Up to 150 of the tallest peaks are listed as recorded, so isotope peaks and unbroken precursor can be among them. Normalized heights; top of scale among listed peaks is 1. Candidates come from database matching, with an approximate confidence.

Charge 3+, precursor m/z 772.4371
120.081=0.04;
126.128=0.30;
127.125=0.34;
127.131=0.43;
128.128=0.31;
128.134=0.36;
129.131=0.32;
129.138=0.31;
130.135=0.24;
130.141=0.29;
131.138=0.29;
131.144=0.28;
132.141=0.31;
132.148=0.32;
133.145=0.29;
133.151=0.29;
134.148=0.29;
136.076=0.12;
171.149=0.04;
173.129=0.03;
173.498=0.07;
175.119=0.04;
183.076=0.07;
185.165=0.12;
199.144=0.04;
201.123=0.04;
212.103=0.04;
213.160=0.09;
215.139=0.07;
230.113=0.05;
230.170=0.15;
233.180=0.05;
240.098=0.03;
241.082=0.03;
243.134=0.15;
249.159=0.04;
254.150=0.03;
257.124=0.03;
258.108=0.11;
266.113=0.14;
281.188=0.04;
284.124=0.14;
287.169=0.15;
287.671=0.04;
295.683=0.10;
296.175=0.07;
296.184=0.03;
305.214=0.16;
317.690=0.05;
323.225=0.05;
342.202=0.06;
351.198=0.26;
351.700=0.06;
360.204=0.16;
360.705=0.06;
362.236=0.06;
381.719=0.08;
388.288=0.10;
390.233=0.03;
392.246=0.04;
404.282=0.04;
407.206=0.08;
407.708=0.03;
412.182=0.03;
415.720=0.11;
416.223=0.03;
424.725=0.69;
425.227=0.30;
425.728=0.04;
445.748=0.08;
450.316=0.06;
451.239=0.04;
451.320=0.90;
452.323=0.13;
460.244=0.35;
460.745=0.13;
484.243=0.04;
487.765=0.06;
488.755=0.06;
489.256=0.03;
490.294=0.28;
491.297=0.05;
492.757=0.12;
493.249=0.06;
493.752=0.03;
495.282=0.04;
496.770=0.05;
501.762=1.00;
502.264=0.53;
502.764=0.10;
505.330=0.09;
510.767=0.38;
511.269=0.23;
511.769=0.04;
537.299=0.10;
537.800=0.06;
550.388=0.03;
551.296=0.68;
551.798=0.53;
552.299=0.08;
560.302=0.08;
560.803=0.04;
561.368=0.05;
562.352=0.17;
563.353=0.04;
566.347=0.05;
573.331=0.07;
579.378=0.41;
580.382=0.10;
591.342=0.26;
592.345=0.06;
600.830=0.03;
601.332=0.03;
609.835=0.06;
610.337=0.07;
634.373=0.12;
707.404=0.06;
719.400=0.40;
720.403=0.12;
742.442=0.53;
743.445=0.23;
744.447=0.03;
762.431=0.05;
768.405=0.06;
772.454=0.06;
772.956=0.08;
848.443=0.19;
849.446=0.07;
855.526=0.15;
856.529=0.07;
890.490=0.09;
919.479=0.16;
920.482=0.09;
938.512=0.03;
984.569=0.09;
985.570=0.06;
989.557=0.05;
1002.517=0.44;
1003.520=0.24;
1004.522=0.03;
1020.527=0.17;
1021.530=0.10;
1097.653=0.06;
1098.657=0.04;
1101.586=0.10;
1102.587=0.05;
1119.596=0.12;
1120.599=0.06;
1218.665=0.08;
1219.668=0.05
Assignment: [+304.2071]-GQTQEATVVLEIYQK[+304.2071] - 90%
Chemical formula: C91[13C]14H173N21[15N]4O32; Theoretical neutral mass: 2314.3030 Da; Intensity explained: 53%; Backbone bonds with an ion: 14 of 14; Order not fixed by the main ion series: none
Peak identities:
mz,ion
451.320,y1
742.442,y3
1002.517,b7-H2O
127.131,reporter
579.378,y2
719.400,b4
128.134,reporter
127.125,reporter
129.131,reporter
132.148,reporter
128.128,reporter
129.138,reporter
132.141,reporter
126.128,reporter
133.151,reporter
130.141,reporter
134.148,reporter
131.138,reporter
133.145,reporter
490.294,b2
131.144,reporter
591.342,b3
130.135,reporter
1003.520,b7-H2O iso1
743.445,y3 iso1
848.443,b5
1020.527,b7
562.352,y2-NH3
305.214,intact tag
919.479,b6
855.526,y4
452.323,y1 iso1
1119.596,b8
136.076,imm Y
720.403,b4 iso1
1021.530,b7 iso1
580.382,y2 iso1
1101.586,b8-H2O
984.569,y5
920.482,b6 iso1
1218.665,b9
856.529,y4 iso1
849.446,b5 iso1
573.331,b3-H2O
362.236,b1
342.202,VLE internal
985.570,y5 iso1
1120.599,b8 iso1
1097.653,y6
592.345,b3 iso1
1219.668,b9 iso1
561.368,y2-H2O
491.297,b2 iso1
1102.587,b8-H2O iso1
1098.657,y6 iso1
563.353,y2-NH3 iso1
1004.522,b7-H2O iso2
744.447,y3 iso2

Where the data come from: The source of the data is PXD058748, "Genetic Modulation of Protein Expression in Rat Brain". Taxonomy: Rattus norvegicus. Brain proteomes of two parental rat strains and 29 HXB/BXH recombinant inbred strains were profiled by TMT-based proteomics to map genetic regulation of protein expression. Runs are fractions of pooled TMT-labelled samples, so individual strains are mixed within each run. Digestion of the proteins employed trypsin. Acquired on Orbitrap Fusion with HCD.